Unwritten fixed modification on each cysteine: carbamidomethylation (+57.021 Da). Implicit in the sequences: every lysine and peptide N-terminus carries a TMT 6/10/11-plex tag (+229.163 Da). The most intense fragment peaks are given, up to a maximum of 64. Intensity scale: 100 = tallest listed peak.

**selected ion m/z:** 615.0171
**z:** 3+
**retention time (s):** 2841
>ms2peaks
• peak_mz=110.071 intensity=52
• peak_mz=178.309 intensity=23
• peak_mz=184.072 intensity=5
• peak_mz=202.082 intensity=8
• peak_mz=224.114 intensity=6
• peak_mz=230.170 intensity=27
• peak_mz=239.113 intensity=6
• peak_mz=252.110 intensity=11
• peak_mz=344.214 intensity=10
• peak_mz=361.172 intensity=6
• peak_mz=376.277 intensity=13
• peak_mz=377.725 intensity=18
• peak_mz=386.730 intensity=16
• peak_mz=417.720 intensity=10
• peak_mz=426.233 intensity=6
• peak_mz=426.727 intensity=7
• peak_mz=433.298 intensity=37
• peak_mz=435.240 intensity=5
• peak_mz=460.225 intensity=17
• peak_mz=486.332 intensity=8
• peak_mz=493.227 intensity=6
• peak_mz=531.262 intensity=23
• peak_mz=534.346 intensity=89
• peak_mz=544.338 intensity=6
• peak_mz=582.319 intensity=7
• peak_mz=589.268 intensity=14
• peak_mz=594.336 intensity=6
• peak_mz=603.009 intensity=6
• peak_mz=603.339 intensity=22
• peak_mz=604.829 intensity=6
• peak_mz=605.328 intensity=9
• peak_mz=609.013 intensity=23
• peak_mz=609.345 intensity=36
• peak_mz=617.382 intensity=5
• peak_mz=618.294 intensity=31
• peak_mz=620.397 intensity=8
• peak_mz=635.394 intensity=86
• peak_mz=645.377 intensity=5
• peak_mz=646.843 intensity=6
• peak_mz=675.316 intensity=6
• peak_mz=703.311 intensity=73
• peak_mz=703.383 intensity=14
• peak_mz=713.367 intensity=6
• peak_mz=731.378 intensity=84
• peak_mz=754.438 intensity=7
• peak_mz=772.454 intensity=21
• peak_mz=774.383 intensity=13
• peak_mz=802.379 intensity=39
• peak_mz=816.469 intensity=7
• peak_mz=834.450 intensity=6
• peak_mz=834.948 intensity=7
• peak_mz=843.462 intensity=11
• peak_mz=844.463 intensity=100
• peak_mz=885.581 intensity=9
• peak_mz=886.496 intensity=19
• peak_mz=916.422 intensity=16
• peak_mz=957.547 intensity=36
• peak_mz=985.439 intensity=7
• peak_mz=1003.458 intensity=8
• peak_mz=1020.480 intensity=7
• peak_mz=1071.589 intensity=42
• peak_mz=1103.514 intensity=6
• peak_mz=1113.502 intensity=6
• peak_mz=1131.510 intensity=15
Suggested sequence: EGDSILINHTTGK - 99%
Mods: only the fixed ones; Molecular formula: C74[13C]8H137N19[15N]2O26; Mass error: +2.3 ppm; Bond coverage: 10 of 12; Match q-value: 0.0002; Order not shown by the fragments: E1-D3
Peak identities: 110.07: imm H, 224.11: internal NH-CO, 230.17: tag ion, 239.11: internal HT, 252.11: internal NH, 376.28: y1, 377.73: y5-H2O 2+, 386.73: y5 2+, 433.30: y2, 435.24: y6-NH3 2+, 531.26: b3, 534.35: y3, 604.83: b9 2+, 605.33: b9 2+ iso1, 609.01: parent-H2O 3+, 609.35: parent-NH3 3+, 617.38: y4-H2O, 618.29: b4, 635.39: y4, 646.84: b10-NH3 2+, 703.38: a5, 713.37: b5-H2O, 731.38: b5, 754.44: y5-H2O, 772.45: y5, 816.47: a6, 844.46: b6, 886.50: y6, 957.55: b7, 1071.59: b8

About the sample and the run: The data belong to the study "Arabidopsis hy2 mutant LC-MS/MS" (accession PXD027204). The material is from Arabidopsis thaliana. Recorded for this sample: strain: Col-4; material: seedlings; genotype: wild type; medium: half-strength Murashige and Skoog, 1% sucrose, agar; fraction: 5. Enzymatic digestion was performed using trypsin. Instrument = Orbitrap Fusion Lumos; fragmentation = HCD.